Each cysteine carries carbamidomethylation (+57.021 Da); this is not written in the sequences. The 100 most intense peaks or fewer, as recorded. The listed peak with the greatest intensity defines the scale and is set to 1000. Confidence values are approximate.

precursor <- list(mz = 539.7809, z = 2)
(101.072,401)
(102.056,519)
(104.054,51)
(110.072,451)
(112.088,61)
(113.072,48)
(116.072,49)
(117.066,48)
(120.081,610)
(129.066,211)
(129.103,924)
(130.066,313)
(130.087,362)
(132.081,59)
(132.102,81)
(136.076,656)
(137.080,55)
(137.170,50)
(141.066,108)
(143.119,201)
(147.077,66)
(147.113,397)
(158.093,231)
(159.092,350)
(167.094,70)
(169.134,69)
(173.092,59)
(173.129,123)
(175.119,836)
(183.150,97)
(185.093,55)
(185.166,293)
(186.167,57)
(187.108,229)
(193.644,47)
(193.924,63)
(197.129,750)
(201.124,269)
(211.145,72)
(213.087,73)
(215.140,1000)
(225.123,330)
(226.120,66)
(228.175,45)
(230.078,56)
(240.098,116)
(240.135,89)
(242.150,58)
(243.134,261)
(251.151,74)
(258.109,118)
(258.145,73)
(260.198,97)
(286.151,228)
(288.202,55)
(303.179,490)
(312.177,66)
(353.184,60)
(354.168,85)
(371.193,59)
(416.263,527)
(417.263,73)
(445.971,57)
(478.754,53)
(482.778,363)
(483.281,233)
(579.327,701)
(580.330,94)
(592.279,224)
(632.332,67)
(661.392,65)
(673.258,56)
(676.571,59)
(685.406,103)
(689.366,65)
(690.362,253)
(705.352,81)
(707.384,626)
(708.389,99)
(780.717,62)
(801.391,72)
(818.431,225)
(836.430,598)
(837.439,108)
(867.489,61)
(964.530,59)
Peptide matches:
#1 ELEQYLQR (prob. 99%)
Modifications: none | Elemental formula: C47H75N13O16 | Calculated monoisotopic mass: 1077.5455 Da | Precursor mass error: +1.6 ppm | Bond coverage: 6 of 7 | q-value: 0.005 | Protein's organism: Homo sapiens | Neutral mass: 1077.547 Da | Peptide ends: one end was not made by the enzyme | Stretches of unproven order: E1-L2
Matched peaks:
175.119  y1
303.179  y2
416.263  y3
579.327  y4
707.384  y5
836.430  y6
243.134  b2
158.093  y1-NH3
286.151  y2-NH3
690.362  y5-NH3
225.123  b2-H2O
354.168  b3-H2O
102.056  a1
215.140  a2
240.098  EQ-H2O internal
242.150  LQ internal
258.109  EQ internal
353.184  LEQ-H2O internal
371.193  LEQ internal
101.072  imm. Q
112.088  imm. R-NH3
136.076  imm. Y
137.080  imm. Y iso1
417.263  y3 iso1
580.330  y4 iso1
708.389  y5 iso1
837.439  y6 iso1

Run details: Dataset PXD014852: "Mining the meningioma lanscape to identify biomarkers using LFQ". Sample source (organism): Homo sapiens. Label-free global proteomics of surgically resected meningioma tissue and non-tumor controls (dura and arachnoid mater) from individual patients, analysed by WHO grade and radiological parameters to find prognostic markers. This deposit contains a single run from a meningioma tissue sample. The sample: material: brain tumor tissue; clinical group: meningioma. Enzymatic digestion was performed using trypsin. Setup: Q Exactive, HCD.